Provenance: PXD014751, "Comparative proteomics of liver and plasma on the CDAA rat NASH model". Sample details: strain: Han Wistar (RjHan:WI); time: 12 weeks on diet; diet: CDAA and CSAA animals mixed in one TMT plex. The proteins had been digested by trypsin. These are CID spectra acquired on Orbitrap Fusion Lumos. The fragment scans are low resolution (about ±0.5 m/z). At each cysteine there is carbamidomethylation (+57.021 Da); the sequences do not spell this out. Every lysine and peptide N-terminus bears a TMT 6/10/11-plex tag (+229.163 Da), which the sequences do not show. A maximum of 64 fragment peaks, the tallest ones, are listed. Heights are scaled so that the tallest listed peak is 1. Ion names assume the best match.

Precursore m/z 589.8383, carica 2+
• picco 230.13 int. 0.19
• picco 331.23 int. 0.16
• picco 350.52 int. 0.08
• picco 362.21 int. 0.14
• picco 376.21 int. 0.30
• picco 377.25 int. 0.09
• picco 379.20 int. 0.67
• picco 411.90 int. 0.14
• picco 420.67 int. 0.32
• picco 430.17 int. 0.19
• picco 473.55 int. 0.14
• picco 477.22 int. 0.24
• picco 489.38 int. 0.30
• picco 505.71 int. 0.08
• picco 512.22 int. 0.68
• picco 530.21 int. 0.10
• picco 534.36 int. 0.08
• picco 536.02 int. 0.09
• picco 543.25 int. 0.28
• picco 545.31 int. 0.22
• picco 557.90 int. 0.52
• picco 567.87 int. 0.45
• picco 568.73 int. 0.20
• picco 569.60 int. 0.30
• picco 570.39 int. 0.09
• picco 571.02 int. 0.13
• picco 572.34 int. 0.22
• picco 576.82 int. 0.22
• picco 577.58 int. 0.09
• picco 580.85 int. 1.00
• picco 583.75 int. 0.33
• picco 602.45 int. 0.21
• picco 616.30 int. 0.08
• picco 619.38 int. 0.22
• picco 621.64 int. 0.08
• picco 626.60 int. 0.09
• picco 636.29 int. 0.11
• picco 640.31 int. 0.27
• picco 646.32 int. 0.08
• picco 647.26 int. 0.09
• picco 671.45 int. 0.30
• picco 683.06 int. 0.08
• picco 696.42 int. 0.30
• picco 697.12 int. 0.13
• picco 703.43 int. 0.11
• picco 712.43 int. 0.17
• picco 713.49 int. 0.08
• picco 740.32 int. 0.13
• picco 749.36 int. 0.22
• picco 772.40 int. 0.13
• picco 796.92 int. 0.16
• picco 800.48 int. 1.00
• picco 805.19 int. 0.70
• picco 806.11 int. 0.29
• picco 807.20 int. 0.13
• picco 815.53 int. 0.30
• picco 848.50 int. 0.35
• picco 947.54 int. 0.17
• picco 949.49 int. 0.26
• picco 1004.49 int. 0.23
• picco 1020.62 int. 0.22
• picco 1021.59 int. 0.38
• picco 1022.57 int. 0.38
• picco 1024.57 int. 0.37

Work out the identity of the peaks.
- y3, 379.20
- y5, 636.29
- y6, 749.36
- y7, 848.50
- b1, 331.23
- b2, 430.17
- b3, 543.25
- b4, 671.45
- b5, 800.48
- b6, 947.54
- b7, 1004.49
- y3-NH3, 362.21
- p-H2O 2+, 580.85

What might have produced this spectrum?
TVLQEFGR (confidence 0.99)

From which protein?
Dehydrogenase/reductase (SDR family) member 7 (Dhrs7l1, Q6I7R1), residues 123 to 130; it is shared, with other genes numbering 1.

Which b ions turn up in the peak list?
b1, b2, b3, b4, b5, b6 and b7.

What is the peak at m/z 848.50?
Assignment for m/z 848.50: y7, i.e. the last 7 residues (VLQEFGR), charge 1+.

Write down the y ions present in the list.
y3, y5, y6 and y7.